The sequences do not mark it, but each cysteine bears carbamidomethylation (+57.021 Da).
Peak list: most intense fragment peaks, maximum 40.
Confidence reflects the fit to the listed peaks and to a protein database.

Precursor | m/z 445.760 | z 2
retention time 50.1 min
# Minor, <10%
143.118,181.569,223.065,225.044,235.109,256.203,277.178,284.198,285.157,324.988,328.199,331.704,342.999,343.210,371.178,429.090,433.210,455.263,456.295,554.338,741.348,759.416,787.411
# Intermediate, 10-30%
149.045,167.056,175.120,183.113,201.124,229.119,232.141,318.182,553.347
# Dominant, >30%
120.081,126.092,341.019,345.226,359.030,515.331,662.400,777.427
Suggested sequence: LDFK[+42.0106]IGR
Conf.: 99%
Explained intensity: 61% | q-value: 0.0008 | From protein: Ribosome biogenesis protein RPF2 (RPF2, P36160) | Protein positions: 230-236 | Measured neutral mass: 889.505 Da
Fragment assignments: 120.08 imm F | 126.09 imm K(ac)-NH3 | 143.12 imm K(ac) | 175.12 y1 | 201.12 a2 | 229.12 b2 | 232.14 y2 | 256.20 int(K[+42.0106]I-CO) | 284.20 int(K[+42.0106]I) | 318.18 int(FK[+42.0106]) | 328.20 y3-NH3 | 331.70 y5++ | 345.23 y3 | 433.21 int(DFK[+42.0106]) | 515.33 y4 | 662.40 y5 | 759.42 y6-H2O | 777.43 y6

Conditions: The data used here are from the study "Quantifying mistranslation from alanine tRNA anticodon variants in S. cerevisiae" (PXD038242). The origin of the sample is Saccharomyces cerevisiae. Recorded for this sample: material: cells; medium: medium lacking leucine and uracil. Proteolysis: trypsin. Fragmentation by HCD; spectra measured on Orbitrap Eclipse.